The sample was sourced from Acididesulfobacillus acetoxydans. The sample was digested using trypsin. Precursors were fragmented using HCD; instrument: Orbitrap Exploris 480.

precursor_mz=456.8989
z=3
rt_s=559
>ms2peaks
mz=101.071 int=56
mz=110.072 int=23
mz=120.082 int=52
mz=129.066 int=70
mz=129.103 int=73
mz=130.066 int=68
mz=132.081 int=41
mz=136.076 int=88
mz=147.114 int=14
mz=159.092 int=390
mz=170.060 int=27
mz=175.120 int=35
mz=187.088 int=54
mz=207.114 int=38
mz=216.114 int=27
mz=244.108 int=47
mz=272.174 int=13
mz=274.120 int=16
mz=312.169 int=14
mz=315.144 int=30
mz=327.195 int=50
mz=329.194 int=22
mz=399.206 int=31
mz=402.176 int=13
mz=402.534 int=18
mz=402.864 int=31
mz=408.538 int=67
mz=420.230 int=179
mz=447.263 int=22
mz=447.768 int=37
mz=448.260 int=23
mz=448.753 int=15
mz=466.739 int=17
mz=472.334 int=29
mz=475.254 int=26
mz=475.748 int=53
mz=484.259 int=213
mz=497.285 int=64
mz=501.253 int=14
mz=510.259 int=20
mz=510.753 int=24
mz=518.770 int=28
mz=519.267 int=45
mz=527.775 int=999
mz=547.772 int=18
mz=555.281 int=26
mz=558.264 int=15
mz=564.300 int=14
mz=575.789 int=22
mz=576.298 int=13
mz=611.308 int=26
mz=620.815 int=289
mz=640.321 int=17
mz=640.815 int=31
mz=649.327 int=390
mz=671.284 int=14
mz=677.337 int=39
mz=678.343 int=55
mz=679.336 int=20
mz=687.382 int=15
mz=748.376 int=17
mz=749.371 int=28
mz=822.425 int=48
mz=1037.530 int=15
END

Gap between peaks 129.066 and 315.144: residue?
The gap amounts to 186.078; the matching residue is tryptophan (W) at residue mass 186.079.

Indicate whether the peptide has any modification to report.
No modifications to list.

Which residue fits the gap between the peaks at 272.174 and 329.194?
The observed gap, 57.020, agrees with the residue mass of glycine (G), 57.021.

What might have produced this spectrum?
AGWSQGERPAGPR
Certainty: secure

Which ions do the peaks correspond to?
y1 = 175.120, y2 = 272.174, y3 = 329.194, y5 = 497.285, y6^2 = 327.195, y8^2 = 420.230, y9^2 = 484.259, y10^2 = 527.775, y11^2 = 620.815, y12^2 = 649.327, b2 = 129.066, b3 = 315.144, b4 = 402.176, y3-NH3 = 312.169, y8-NH3 = 822.425, y9-H2O^2 = 475.254, y9-NH3^2 = 475.748, y10-H2O^2 = 518.770, y10-NH3^2 = 519.267, y12-H2O^2 = 640.321, y12-NH3^2 = 640.815, a2 = 101.071, internal GW-CO = 216.114, internal GW = 244.108, internal WS = 274.120, immonium W = 159.092

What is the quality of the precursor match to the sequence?
Calculated m/z 456.8971 implies an error of +4.0 ppm.

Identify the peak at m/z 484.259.
For m/z 484.259, the assignment is y9^2: the last 9 residues (QGERPAGPR), charge 2+.

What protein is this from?
P-loop containing nucleoside triphosphate hydrolase (DEACI_2532, A0A8S0X605), residues 206 to 218.

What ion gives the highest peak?
The signal at m/z 527.775 corresponds to y10^2, namely the last 10 residues (SQGERPAGPR), charge 2+.